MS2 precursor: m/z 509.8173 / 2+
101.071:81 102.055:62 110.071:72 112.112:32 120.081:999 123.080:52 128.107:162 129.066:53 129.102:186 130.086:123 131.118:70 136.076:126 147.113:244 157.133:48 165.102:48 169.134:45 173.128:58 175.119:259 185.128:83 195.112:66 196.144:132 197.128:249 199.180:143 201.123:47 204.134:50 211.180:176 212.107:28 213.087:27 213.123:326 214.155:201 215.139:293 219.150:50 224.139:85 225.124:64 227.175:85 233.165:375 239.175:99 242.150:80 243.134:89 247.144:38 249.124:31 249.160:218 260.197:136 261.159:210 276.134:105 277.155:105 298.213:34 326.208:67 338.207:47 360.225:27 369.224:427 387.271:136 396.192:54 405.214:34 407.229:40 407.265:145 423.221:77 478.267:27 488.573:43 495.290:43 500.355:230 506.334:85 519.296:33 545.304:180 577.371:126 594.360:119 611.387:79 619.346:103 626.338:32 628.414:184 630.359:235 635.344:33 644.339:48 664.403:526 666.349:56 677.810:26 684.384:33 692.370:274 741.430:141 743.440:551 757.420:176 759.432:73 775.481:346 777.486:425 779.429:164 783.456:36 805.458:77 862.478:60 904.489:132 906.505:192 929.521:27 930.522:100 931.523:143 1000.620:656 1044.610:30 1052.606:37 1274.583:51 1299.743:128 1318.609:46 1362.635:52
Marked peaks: 147.11 [y1], 260.20 [y2], 407.27 [y3], 506.33 [y4], 577.37 [y5], 664.40 [y6], 777.49 [y7], 242.15 [b2], 129.10 [y1-H2O], 130.09 [y1-NH3], 224.14 [b2-H2O], 225.12 [b2-NH3], 338.21 [b3-NH3], 495.29 [b5-H2O], 594.36 [b6-H2O], 741.43 [b7-H2O], 101.07 [a1], 214.16 [a2], 405.21 [int SAVF], 120.08 [immonium F]
Call: QLLSAVFLK
Probability: 0.99
Also possible: none in contention
PTMs: none
Chemical formula: C49H83N11O12
Mass error: -2.2 ppm
Intensity explained: 29%
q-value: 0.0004
Neutral mass: 1017.620 Da
Order taken from the database: Q1-L2

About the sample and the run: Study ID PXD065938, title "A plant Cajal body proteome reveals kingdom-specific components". Organism: Nicotiana benthamiana. Sample conditions: material: leaf nuclear fractions and isolated Cajal bodies; extract: fluorescence-activated sorted nuclei and particles, crosslink reversed; method: label-free, Orbitrap Exploris 480, top20 HCD; pooled peak list. The digest was prepared with trypsin. Fragments with a clear isotope pattern were recalculated as singly charged ions.